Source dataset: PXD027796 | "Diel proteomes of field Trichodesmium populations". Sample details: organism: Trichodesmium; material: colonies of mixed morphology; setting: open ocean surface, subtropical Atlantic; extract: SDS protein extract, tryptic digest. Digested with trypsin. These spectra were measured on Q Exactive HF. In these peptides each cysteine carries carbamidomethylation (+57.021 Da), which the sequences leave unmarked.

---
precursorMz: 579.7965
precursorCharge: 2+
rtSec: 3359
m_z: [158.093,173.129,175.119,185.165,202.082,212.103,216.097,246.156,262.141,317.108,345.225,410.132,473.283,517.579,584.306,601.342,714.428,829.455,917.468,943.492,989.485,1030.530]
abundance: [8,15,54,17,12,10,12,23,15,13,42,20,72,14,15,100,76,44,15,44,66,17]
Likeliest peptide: GASNDLQQVAR, 99%
Mods: none
Formula: C46H79N17O18
Calculated mass: 1157.5789 Da
Intensity explained: 74%
Bonds covered: 9 of 10
Neutral mass: 1157.578 Da
Order not shown by the fragments: G1-A2
Marked peaks:
175.119	y1 +R
246.156	y2 +A
345.225	y3 +V
473.283	y4 +Q
601.342	y5 +Q
714.428	y6 +L
829.455	y7 +D
943.492	y8 +N
1030.530	y9 +S
216.097	b3 +GAS
158.093	y1-NH3
202.082	int(SN)
317.108	int(SND)